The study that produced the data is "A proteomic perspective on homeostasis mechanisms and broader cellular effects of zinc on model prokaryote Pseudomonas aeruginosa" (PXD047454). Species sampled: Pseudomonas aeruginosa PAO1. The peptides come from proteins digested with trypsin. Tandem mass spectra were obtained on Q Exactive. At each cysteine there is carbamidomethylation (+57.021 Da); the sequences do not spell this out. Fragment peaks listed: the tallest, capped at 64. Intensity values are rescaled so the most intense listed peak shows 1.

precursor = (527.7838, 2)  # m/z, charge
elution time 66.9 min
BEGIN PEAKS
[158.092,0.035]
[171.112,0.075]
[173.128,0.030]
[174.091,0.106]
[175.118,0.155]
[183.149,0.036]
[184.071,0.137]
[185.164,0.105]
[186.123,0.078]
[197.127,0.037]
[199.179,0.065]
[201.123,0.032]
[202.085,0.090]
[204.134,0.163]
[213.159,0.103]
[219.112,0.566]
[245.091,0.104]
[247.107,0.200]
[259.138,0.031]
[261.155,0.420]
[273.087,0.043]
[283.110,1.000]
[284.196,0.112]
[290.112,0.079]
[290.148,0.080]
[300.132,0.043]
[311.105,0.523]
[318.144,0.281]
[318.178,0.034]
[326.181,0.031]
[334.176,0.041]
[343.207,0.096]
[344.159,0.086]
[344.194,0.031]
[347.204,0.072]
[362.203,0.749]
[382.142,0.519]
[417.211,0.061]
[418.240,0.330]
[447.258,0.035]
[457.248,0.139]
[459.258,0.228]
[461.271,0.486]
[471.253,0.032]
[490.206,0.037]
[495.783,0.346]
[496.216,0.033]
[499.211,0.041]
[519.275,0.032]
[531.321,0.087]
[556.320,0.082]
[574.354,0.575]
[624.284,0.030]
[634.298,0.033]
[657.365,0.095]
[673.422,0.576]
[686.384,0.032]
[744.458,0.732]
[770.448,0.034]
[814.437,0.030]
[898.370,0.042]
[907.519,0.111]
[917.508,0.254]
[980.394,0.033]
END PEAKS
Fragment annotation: y2 204.134; y3 261.155; y4 362.203; y5 461.271; y6 574.354; y7 673.422; y8 744.458; y9 907.519; b2 311.105; b3 382.142; y2-H2O 186.123; y4-H2O 344.194; b2-CH4SO 247.107; b3-CH4SO 318.144; b4-CH4SO 417.211; a2 283.110; p-CH4SO^2+ 495.783; int(AV) 171.112; int(VT-CO) 173.128; int(VI-CO) 185.164; int(VT) 201.123; int(VI) 213.159; int(AVI) 284.196; int(YAV) 334.176; int(YAVI) 447.258
ID: M[+15.9949]YAVIVTGGK
Certainty: firm
PTMs: oxidation on M1
Calculated mass: 1053.5529 Da
Matched intensity: 68%
Bond coverage: 8 of 9
Neutral mass: 1053.553 Da